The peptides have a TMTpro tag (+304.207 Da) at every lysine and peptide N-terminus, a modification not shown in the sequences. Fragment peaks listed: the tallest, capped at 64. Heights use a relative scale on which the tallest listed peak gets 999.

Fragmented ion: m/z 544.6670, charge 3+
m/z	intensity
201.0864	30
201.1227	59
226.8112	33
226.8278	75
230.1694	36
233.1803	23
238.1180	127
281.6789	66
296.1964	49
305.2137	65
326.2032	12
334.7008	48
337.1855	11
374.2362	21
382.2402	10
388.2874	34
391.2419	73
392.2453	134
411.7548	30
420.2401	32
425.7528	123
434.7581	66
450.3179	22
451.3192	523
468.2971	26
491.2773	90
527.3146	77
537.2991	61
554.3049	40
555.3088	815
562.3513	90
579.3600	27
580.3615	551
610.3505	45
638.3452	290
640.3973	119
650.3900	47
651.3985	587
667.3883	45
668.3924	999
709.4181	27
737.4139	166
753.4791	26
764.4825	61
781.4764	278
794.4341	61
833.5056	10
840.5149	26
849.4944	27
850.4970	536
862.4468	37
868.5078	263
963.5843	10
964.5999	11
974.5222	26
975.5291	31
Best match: SYILSLAEK
Probability correct: 99%
Mods: only the fixed ones
Calculated mass: 1630.9791 Da
Mass error: +0.0 ppm
Explained intensity: 75%
Backbone bonds with an ion: 8 of 8
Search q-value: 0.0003
Protein match: UTP--glucose-1-phosphate uridylyltransferase (galF, Q6MGZ2)
Protein positions: 284-292
Measured neutral mass: 1630.979 Da
Marked peaks: internal AE = 201.0864, internal LS = 201.1227, y2-H2O++ = 281.6789, tag ion = 305.2137, y3++ = 326.2032, b1 = 392.2453, y1 = 451.3192, a2 = 527.3146, b2-H2O = 537.2991, b2 = 555.3088, y2-H2O = 562.3513, y2 = 580.3615, a3 = 640.3973, y3 = 651.3985, b3 = 668.3924, a4 = 753.4791, y4 = 764.4825, b4 = 781.4764, y5-H2O = 833.5056, a5 = 840.5149, b5-H2O = 850.4970, b5 = 868.5078, b6-H2O = 963.5843, y6 = 964.5999

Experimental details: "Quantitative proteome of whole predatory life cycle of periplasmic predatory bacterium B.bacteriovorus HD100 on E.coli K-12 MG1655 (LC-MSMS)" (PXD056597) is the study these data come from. Biological source: Bdellovibrio bacteriovorus HD100. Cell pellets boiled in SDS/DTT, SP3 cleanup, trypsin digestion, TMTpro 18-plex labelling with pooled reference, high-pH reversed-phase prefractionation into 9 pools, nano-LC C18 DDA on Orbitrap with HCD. Proteolysis: trypsin. Note that the instrument was Orbitrap Fusion Lumos.